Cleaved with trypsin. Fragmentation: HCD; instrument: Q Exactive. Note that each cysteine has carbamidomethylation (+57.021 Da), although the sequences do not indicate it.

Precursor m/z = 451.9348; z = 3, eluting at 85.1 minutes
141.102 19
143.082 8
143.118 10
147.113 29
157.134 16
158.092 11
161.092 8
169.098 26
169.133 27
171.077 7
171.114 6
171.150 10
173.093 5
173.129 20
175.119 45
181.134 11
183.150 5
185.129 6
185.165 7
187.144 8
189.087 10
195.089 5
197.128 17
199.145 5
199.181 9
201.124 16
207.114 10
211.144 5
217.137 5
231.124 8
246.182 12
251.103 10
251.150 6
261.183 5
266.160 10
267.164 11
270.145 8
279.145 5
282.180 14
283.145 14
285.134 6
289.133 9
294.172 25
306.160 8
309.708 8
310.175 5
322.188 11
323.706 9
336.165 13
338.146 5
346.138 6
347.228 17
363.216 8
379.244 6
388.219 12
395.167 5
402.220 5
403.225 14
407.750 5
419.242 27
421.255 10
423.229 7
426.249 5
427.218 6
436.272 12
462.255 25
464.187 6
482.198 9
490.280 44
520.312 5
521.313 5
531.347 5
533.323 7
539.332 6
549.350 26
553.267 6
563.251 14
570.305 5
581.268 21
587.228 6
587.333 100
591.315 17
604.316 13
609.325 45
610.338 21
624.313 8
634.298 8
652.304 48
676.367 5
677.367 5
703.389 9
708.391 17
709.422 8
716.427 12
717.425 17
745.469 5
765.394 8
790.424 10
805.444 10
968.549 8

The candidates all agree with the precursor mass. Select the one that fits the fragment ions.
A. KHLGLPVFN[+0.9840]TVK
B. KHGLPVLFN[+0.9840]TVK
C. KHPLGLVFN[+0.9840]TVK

A

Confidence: 99%
What each peak is: y1 = 147.11, y2 = 246.18, b2 = 266.16, b6++ = 323.71, y3 = 347.23, b3 = 379.24, y7++ = 403.23, b4-NH3 = 419.24, int(HLGL) = 421.26, b4 = 436.27, y4 = 462.26, b5 = 549.35, y5-H2O = 591.32, y5 = 609.33, y6 = 708.39, b7 = 745.47, y7 = 805.44